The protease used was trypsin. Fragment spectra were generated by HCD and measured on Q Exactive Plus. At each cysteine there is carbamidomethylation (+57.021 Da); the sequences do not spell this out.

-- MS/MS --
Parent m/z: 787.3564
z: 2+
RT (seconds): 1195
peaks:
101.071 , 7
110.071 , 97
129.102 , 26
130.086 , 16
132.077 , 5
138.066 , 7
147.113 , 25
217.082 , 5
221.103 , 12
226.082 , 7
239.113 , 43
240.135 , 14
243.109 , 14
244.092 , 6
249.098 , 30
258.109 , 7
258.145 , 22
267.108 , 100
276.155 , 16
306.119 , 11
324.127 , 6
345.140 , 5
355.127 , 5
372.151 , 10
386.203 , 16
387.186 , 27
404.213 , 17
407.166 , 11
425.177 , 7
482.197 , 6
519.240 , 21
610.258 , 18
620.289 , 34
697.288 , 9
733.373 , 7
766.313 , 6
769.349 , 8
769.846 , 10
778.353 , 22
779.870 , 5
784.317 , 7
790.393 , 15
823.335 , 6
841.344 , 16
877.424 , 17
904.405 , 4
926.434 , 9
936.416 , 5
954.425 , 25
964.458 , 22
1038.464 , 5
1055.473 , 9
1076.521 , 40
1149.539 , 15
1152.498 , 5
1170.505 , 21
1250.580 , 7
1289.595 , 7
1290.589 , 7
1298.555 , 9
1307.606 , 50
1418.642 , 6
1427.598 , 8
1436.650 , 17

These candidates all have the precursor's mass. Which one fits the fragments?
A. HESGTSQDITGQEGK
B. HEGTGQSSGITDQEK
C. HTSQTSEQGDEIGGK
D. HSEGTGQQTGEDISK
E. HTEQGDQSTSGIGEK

Answer: B

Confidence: 99%
Annotated peaks: 101.071 Q immonium, 110.071 H immonium, 129.102 y1-H2O, 130.086 y1-NH3, 147.113 y1, 217.082 int(TD), 239.113 a2, 244.092 int(DQ), 249.098 b2-H2O, 258.109 int(QE), 258.145 y2-H2O, 267.108 b2, 276.155 y2, 306.119 b3-H2O, 324.127 b3, 345.140 int(TDQ), 386.203 y3-H2O, 387.186 y3-NH3, 404.213 y3, 407.166 b4-H2O, 425.177 b4, 482.197 b5, 519.240 y4, 610.258 b6, 620.289 y5, 697.288 b7, 733.373 y6, 766.313 b8-H2O, 778.353 precursor-H2O++, 784.317 b8, 790.393 y7, 823.335 b9-H2O, 841.344 b9, 877.424 y8, 926.434 a10, 936.416 b10-H2O, 954.425 b10, 964.458 y9, 1055.473 b11, 1149.539 y11, 1152.498 b12-H2O, 1170.505 b12, 1250.580 y12, 1289.595 y13-H2O, 1290.589 y13-NH3, 1298.555 b13, 1307.606 y13, 1418.642 y14-H2O, 1427.598 b14, 1436.650 y14